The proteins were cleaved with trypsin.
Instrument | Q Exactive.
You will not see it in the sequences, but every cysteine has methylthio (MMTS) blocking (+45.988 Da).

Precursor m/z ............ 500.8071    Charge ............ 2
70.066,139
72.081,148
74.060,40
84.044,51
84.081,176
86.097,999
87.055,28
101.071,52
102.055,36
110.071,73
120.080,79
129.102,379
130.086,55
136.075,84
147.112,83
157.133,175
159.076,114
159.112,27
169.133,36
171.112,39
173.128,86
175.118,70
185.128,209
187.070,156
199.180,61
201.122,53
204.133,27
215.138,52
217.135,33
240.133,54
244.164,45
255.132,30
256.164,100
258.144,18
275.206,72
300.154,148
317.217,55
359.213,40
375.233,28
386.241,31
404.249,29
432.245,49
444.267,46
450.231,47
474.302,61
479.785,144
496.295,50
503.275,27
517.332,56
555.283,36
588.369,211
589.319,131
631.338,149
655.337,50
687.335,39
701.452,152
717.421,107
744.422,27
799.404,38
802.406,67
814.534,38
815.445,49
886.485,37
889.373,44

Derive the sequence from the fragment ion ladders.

The neutral mass of the precursor (m/z 500.8071, 2+) is 999.600 Da.

y ions, from the C-terminus, starting at water plus a proton (19.018):
y1 147.112: +128.094 = K
y2 275.206: +128.094 = K
y3 404.249: +129.043 = E
y4 517.332: +113.083 = L/I
y5 588.369: +71.037 = A
y6 701.452: +113.083 = L/I
y7 814.534: +113.082 = L/I
Last y ion to whole peptide (MH+): 186.07 = a gap that could be W, or A + D, or E + G

Take a proton (1.007) as the start and read the b series from the N-terminus:
b(n) 187.070: +186.063 = a gap that could be W, or A + D, or E + G
b(n) 300.154: +113.084 = L/I

What the steps support is [186.063]LLALEKK; they leave the rest open. Leu and Ile weigh the same, so both are written L.

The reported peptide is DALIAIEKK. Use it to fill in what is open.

DA weighs 186.064, for the gap of 186.063.
The peptide's calculated mass is 999.596 Da.

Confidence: 0.99
Peak annotations: 84.044 -> Imm-E-H2O | 84.081 -> Imm-K-NH3 | 86.097 -> Imm-L/I | 102.055 -> Imm-E | 129.102 -> y1-H2O | 130.086 -> y1-NH3 | 147.112 -> y1 | 159.076 -> a2 | 187.070 -> b2 | 275.206 -> y2 | 300.154 -> b3 | 386.241 -> y3-H2O | 404.249 -> y3 | 517.332 -> y4 | 588.369 -> y5 | 701.452 -> y6 | 814.534 -> y7